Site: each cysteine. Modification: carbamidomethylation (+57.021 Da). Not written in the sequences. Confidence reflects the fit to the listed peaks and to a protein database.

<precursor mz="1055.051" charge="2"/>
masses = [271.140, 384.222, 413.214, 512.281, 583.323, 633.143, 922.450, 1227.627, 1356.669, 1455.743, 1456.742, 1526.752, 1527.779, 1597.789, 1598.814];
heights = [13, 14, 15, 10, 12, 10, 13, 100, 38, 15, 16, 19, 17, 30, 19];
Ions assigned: 1227.627 (y13), 1356.669 (y14), 1456.742 (y15 M+1), 1455.743 (y15), 413.214 (b5), 271.140 (b3), 583.323 (b7), 512.281 (b6)
Proposed peptide: AQAAAVAAVEPGVTAEAVDAAAR, probability 90%
Modifications: none
Formula: C89H149N27O32
Intensity explained: 64%
Cleavages seen: 7 of 22
Protein: X-Pro dipeptidase (RAM_24805, A0A9R0UA34)
Protein positions: 272-294
Protein's organism: Amycolatopsis mediterranei
Order taken from the database: A1-A3, P11-R23

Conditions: The sample was obtained from Amycolatopsis mediterranei S699. Experimental condition: material: cells. For digestion, trypsin was used. Recorded on Q Exactive.